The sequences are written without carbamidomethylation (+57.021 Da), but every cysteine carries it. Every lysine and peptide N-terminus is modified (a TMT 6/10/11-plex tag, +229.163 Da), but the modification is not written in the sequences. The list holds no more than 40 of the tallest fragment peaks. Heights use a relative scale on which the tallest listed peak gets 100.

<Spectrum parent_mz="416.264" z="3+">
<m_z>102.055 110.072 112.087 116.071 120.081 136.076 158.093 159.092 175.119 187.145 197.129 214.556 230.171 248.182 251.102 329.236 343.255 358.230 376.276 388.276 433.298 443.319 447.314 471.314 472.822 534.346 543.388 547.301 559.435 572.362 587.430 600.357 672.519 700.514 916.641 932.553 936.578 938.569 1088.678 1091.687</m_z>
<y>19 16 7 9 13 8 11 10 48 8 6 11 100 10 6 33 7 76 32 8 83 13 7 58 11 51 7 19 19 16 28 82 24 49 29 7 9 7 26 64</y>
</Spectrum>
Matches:
#1 QLEITGK (0.75)
#2 QIELTGK (0.25)
Leucine and isoleucine cannot be told apart here.
Measured neutral mass: 1245.770 Da
Peak labels (best match):
tag ion	230.171
y2	433.298
b3	600.357
b1	358.230
b2	471.314
y3	534.346
y1	376.276
immonium E	102.055
a3	572.362
a2	443.319

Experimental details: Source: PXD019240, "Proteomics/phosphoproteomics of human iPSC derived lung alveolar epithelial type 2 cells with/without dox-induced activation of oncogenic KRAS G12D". Organism: Homo sapiens. Experimental condition: strain: iPSC line with NKX2-1 GFP and SFTPC tdTomato reporters; material: iPSC-derived alveolar epithelial type 2 cells; genotype: doxycycline-inducible KRAS G12D in AAVS1; extract: whole proteome; tmt mix: doxycycline vs vehicle. Digested with trypsin. The mass spectrometer was Q Exactive HF-X. The peak lists were processed by MaxQuant, which moves fragments of known charge to their 1+ m/z.